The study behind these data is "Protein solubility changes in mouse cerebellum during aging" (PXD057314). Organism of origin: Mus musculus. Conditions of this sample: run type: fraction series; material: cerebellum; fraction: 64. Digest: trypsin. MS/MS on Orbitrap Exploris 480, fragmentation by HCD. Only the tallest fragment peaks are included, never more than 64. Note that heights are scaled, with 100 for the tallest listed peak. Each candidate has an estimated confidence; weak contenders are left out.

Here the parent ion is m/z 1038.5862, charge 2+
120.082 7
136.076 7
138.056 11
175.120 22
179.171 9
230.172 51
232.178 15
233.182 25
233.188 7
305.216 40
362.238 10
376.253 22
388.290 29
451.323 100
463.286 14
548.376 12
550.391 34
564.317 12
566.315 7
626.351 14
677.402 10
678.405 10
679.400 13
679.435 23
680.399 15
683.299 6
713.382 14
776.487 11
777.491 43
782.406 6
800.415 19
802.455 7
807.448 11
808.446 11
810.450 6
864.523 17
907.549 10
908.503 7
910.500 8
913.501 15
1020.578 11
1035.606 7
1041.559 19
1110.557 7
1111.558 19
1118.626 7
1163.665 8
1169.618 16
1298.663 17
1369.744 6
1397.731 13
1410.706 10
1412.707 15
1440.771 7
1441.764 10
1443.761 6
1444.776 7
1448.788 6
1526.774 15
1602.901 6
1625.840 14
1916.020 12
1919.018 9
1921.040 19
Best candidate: (tmtpro)-GTYSSLQQEVEVK(tmtpro)
Est. probability: 99%
Competing matches: none
Modified residues: a TMTpro tag on the N-terminus and a TMTpro tag on K13 | Formula: C79[13C]14H152N18[15N]4O30 | Intensity explained: 44% | Backbone bonds with an ion: 12 of 12 | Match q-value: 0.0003 | Observed mass: 2075.158 Da | Order not shown by the fragments: none
Matched peaks: 451.323: y1, 305.216: intact tag, 550.391: y2, 679.435: y3, 800.415: b5, 1041.559: b7, 1298.663: b9, 1169.618: b8, 913.501: b6, 1526.774: b11, 713.382: b4, 1625.840: b12, 626.351: b3, 463.286: b2, 1397.731: b10, 807.448: y11 2+, 907.549: y5, 362.238: b1, 1163.665: y7, 136.076: Y immonium, 1035.606: y6, 782.406: b5-H2O, 1369.744: a10